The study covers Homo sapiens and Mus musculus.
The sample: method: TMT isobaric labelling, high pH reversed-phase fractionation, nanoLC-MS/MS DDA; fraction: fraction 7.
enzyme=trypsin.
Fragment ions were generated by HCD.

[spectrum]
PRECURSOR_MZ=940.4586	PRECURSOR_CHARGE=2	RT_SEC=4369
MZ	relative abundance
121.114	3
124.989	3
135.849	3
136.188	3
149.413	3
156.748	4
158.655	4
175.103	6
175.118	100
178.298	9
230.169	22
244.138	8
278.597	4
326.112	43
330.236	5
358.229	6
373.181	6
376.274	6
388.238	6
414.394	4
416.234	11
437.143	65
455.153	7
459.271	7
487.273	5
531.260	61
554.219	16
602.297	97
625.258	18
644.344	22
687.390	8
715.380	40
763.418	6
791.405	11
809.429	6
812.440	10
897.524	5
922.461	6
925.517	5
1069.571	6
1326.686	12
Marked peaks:
m/z 175.118: y1 +R
m/z 326.112: y2 +C[+47.9847]
m/z 455.153: y3 +E
m/z 554.219: y4 +V
m/z 625.258: y5 +A
m/z 358.229: b1 +[+229.1629]-Q
m/z 487.273: b2 +E
m/z 602.297: b3 +D
m/z 715.380: b4 +I
m/z 812.440: b5 +P
m/z 925.517: b6 +I
m/z 1069.571: b8 +SG
m/z 1326.686: b10 +WA
m/z 437.143: y3-H2O
m/z 330.236: a1
m/z 459.271: a2
m/z 687.390: a4
m/z 897.524: a6
m/z 230.169: whole tag
Sequence: [+229.1629]-QEDIPISGWAVEC[+47.9847]R
Assignment confidence: fairly high
Molecular formula: C77[13C]4H127N20[15N]O28S
Theoretical neutral mass: 1878.8985 Da
Precursor error: +2.2 ppm
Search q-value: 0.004